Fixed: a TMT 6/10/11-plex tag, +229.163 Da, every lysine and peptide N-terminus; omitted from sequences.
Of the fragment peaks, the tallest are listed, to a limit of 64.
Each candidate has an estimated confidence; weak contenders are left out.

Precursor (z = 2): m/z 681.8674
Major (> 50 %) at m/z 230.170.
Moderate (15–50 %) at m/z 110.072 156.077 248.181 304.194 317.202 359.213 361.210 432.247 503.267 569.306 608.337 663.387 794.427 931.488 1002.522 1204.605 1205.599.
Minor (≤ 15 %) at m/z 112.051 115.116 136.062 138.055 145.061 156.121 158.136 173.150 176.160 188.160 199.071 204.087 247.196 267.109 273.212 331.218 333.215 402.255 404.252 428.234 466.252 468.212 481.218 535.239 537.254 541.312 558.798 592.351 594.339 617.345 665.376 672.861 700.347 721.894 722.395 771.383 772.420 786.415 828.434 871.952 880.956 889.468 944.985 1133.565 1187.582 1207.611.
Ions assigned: 110.07 imm. H; 230.17 intact tag; 333.22 a1; 361.21 b1; 404.25 a2; 432.25 b2; 541.31 a3; 569.31 b3; 592.35 y3; 608.34 b7^2; 663.39 y4; 672.86 prec-H2O^2; 700.35 b4; 771.38 b5; 794.43 y5; 931.49 y6; 1002.52 y7
Peptide call: MAHMASKE
Est. probability: 0.99
Chemical formula: C52[13C]8H101N13[15N]2O16S2
Theoretical neutral mass: 1361.7201 Da
Precursor error: +0.1 ppm
Protein: Glyceraldehyde-3-phosphate dehydrogenase (GAPDH, P04406)
Position in protein: 328-335
Taxon: Homo sapiens
Peptide ends: one end was not made by the enzyme

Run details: The sample derives from Homo sapiens. Experimental condition: strain: SK-MEL-5; material: melanoma cells. The protein sample was treated with trypsin for digestion. Run on Orbitrap Exploris 480, fragmented with HCD.